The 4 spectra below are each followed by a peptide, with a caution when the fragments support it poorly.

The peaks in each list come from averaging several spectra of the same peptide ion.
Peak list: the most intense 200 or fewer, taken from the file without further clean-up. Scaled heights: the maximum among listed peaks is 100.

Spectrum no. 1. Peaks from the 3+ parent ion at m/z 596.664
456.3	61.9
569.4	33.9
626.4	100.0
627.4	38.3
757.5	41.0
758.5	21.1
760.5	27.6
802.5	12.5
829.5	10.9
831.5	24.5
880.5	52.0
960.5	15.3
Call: SADKAPL[Label:13C(6)]AAEAMGIIAPR
Estimated probability: 90%
Fragment annotation: 456.3 y4, 569.4 y5, 626.4 y6, 757.5 y7, 760.5 b8, 831.5 b9, 960.5 b10, 627.4 y6 13C, 758.5 y7 13C

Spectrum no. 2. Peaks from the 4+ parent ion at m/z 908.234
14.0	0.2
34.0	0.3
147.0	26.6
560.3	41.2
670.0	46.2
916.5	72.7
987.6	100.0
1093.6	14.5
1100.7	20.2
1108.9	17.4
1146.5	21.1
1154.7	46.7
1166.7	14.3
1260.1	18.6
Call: VAGEALSRPVVSDGLVLIHTSN[Deamidated]GQLQALNEADGAVK
Estimated probability: 60%
Fragment annotation: 147.0 y1, 560.3 y6, 916.5 y9, 987.6 y10, 1146.5 y22^2, 1166.7 b12, 670.0 b14^2, 1108.9 b22^2

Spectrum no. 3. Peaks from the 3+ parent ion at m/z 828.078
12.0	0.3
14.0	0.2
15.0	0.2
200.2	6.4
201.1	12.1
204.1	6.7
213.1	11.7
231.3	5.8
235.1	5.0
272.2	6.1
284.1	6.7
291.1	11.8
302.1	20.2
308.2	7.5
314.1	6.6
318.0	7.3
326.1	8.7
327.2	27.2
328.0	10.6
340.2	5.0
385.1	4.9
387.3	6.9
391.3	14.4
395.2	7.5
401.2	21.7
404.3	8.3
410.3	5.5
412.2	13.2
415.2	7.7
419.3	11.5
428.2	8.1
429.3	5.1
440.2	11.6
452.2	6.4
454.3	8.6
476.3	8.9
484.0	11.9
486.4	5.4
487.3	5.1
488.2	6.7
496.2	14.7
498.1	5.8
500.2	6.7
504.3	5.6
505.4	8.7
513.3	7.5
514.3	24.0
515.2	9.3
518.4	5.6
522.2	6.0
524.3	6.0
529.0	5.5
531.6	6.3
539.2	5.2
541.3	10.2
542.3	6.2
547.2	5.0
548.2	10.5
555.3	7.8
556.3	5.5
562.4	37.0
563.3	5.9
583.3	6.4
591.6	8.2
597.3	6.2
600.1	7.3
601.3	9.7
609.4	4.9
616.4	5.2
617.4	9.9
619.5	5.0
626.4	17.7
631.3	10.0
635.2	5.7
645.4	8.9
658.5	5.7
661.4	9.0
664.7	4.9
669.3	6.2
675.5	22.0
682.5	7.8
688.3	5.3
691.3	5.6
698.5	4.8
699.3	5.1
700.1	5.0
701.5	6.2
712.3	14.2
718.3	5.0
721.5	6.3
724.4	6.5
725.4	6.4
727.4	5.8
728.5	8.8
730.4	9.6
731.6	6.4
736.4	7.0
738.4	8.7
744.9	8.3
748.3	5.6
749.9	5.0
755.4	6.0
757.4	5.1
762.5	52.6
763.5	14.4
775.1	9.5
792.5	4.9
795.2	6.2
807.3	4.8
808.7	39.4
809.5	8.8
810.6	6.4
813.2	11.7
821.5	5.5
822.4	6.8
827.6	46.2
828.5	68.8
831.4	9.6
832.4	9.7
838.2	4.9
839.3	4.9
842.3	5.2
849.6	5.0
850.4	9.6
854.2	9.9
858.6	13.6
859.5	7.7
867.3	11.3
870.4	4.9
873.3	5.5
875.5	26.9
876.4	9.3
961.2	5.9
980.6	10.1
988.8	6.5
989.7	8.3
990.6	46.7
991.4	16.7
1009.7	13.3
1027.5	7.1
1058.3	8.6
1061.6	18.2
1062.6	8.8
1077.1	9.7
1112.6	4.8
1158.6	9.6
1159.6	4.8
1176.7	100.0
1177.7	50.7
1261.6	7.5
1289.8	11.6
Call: STETLSFTPDNIN[Deamidated]ADISLGTLSGK
Estimated probability: 98%
Fragment annotation: 204.1 y2, 291.1 y3, 404.3 y4, 505.4 y5, 562.4 y6, 675.5 y7, 762.5 y8, 875.5 y9, 990.6 y10, 1061.6 y11, 1176.7 y12, 1289.8 y13, 808.7 y16^2, 419.3 b4, 619.5 b6, 867.3 b8, 989.7 b19^2, 387.3 y4-NH3, 401.2 b4-H2O, 514.3 b5-H2O, 601.3 b6-H2O, 980.6 b19-H2O^2, 515.2 b5-H2O 13C, 563.3 y6 13C, 763.5 y8 13C, 876.4 y9 13C, 1062.6 y11 13C, 1177.7 y12 13C

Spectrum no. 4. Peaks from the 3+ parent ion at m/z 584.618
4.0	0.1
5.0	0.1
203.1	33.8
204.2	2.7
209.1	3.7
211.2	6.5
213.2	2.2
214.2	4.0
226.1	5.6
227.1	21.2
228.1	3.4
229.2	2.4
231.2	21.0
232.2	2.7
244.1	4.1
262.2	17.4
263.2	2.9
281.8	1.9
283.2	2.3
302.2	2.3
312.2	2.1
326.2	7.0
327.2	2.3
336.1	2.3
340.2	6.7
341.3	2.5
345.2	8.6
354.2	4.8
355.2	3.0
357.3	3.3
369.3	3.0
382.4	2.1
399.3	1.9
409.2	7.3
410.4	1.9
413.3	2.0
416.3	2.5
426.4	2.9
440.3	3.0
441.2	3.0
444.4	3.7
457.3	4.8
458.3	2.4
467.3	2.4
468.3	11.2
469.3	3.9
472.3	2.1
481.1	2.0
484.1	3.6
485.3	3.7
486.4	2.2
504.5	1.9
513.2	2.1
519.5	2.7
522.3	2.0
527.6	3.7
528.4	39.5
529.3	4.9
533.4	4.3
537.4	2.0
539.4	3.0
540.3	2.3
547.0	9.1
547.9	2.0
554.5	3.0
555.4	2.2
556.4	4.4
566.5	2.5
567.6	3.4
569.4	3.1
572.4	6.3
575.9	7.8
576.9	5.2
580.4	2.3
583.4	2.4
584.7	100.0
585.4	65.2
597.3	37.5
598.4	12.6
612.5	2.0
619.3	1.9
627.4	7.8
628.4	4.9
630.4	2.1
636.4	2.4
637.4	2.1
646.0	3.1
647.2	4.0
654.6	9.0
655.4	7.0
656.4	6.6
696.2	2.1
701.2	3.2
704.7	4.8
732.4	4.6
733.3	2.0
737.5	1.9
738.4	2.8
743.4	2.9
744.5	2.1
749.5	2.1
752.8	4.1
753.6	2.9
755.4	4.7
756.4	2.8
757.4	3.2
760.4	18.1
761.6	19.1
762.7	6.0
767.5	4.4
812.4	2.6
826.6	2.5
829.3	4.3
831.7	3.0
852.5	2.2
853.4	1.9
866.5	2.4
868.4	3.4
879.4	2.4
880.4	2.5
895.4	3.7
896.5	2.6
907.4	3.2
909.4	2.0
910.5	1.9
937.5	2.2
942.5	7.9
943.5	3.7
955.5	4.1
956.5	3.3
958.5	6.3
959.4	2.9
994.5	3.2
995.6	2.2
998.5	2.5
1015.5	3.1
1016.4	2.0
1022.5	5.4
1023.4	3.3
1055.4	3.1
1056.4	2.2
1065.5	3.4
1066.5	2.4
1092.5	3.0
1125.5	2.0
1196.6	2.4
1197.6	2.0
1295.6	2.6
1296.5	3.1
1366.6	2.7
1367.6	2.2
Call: TENVSEHSLQVAMVAH
Estimated probability: 99%
Fragment annotation: 227.1 y2, 326.2 y3, 457.3 y4, 528.4 y5, 627.4 y6, 755.4 y7, 868.4 y8, 955.5 y9, 547.0 y10^2, 704.7 y13^2, 761.6 y14^2, 231.2 b2, 345.2 b3, 444.4 b4, 1125.5 b10, 1295.6 b12, 209.1 y2-H2O, 737.5 y7-H2O, 738.4 y7-NH3, 213.2 b2-H2O, 203.1 a2, 529.3 y5 13C, 756.4 y7 13C

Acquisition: The sample originates from Escherichia coli. Fragmentation was carried out by HCD. Fragment masses are of low resolution, good to about 0.5 m/z.